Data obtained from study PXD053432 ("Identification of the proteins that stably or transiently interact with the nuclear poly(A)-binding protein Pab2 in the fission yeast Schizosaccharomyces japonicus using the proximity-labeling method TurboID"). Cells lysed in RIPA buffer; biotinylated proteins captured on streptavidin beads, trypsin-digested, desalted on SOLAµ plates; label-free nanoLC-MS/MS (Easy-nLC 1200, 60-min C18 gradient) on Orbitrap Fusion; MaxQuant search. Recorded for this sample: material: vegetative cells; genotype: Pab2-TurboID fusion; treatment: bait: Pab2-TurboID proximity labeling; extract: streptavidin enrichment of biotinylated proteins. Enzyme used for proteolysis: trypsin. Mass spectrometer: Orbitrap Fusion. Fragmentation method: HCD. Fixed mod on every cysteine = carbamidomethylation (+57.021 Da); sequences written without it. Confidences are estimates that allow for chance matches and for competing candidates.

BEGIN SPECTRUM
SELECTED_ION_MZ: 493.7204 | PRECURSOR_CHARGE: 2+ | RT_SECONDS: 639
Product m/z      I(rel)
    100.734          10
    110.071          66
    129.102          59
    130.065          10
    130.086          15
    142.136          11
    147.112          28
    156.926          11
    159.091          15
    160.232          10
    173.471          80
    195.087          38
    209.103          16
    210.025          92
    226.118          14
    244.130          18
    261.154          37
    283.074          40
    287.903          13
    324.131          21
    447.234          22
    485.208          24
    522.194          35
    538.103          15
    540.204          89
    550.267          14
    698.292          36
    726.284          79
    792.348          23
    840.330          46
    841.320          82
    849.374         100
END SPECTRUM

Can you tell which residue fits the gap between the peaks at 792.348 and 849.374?
Taking the difference yields 57.026, in agreement with glycine (G), residue mass 57.021.

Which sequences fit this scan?
HGESEWNK 99%

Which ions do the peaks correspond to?
110.07: immonium H, 129.10: y1-H2O, 130.09: y1-NH3, 147.11: y1, 159.09: immonium W, 195.09: b2, 244.13: y2-NH3, 261.15: y2, 324.13: b3, 447.23: y3, 485.21: prec-NH3++, 522.19: b5-H2O, 540.20: b5, 698.29: a6, 726.28: b6, 792.35: y6, 840.33: b7, 849.37: y7

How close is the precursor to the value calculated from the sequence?
Computed m/z 493.7200, giving +0.9 ppm error.